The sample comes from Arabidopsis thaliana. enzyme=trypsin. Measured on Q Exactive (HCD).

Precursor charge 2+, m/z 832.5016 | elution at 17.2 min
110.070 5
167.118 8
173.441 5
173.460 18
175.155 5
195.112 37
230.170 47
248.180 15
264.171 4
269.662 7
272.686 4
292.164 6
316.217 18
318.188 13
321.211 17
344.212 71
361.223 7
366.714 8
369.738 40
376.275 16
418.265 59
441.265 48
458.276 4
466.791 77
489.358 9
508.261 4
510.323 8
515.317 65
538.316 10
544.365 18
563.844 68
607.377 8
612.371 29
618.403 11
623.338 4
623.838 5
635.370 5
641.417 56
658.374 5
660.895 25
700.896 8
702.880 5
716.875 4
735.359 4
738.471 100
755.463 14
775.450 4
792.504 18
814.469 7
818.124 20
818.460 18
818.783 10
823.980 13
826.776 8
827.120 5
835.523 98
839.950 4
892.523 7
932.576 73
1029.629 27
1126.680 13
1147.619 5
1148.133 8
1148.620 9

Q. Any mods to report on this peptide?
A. Yes, list a TMT 6/10/11-plex tag on the N-terminus and a TMT 6/10/11-plex tag on K12.

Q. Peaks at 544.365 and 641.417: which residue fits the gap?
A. A gap of 97.052 fits proline (P), residue mass 97.053.

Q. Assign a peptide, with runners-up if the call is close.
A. (+229.16)-NPPPPPPPPPAK(+229.16) - high

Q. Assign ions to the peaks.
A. {"int PP-28": 167.118, "int PP": 195.112, "cleaved tag": 230.170, "int PPP": 292.164, "a1": 316.217, "b1": 344.212, "y1": 376.275, "y6(2+)": 418.265, "b2": 441.265, "y7-17(2+)": 458.276, "y7(2+)": 466.791, "a3": 510.323, "y8(2+)": 515.317, "b3": 538.316, "y3": 544.365, "y9(2+)": 563.844, "a4": 607.377, "y10(2+)": 612.371, "b4": 635.370, "y4": 641.417, "y11(2+)": 660.895, "y5": 738.471, "p-17(2+)": 823.980, "y6": 835.523, "y7": 932.576, "y8": 1029.629, "y9": 1126.680}

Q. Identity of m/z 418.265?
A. At m/z 418.265: y6(2+), corresponding to the last 6 residues (PPPPAK), charge 2+.

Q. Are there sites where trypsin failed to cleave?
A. No.